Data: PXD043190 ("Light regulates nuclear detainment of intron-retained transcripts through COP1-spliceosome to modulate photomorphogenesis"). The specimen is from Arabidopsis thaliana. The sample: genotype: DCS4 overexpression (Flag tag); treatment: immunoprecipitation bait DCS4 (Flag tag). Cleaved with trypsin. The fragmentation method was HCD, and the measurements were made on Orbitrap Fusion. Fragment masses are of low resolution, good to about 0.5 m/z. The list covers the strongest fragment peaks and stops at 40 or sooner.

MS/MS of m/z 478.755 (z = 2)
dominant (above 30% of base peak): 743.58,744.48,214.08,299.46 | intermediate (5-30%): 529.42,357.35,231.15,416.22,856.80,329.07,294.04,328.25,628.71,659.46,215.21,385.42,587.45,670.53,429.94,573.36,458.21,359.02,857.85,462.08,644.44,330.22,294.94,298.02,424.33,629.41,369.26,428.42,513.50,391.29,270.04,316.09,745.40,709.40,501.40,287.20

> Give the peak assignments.
  231.15 y2+ +PD
  359.02 y3+ +K
  416.22 y4+ +G
  529.42 y5+ +I
  743.58 y7+ +DV
  214.08 b2+ +NV
  329.07 b3+ +D
  428.42 b4+ +V
  709.40 b7-NH3+
  744.48 y7+ isotope

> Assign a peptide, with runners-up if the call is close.
* NVDVIGKPD (prob. 0.99)

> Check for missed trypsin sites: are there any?
No missed sites.

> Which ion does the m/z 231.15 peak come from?
mz=231.15; ion=y2+; description=the last 2 residues (PD), charge 1+

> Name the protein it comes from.
At3g24040 (Q6NKY9), residues 128 to 136 (shared; other genes: 2).

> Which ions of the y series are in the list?
y2, y3, y4, y5 and y7.